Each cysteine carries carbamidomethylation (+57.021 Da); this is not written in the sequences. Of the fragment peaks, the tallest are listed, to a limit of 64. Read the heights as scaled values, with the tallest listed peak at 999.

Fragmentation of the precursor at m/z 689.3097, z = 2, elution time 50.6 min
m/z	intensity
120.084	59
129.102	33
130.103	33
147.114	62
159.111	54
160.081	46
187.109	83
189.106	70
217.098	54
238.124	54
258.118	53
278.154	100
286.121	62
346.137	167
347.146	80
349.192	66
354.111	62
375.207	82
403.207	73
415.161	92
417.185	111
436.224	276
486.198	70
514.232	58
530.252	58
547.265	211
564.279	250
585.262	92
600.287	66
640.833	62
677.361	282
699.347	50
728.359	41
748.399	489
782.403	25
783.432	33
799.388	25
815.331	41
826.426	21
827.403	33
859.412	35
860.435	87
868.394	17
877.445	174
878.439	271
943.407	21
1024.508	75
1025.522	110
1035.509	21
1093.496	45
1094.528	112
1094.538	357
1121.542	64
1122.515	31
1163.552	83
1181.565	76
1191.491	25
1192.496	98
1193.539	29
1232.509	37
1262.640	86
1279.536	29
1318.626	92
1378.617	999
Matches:
- VSS[+79.9663]FEALQSAMK: likely
- VS[+79.9663]SFEALQSAMK: long shot
The site of the modification is ambiguous.
Ion assignments, assuming the first: 147.114 (y(1)) | 278.154 (y(2)) | 349.192 (y(3)) | 436.224 (y(4)) | 564.279 (y(5)) | 677.361 (y(6)) | 748.399 (y(7)) | 877.445 (y(8)) | 1024.508 (y(9)) | 1191.491 (y(10)) | 187.109 (b(2)) | 354.111 (b(3)) | 129.102 (y(1)-H2O) | 547.265 (y(5)-NH3) | 159.111 (a(2)) | 120.084 (imm F)

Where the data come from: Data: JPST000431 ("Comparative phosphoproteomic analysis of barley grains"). Recorded for this sample: organism: Hordeum vulgare; material: seed embryo; extract: phosphopeptide enrichment (HAMMOC). Digestion enzyme: trypsin. Recorded on TripleTOF 5600.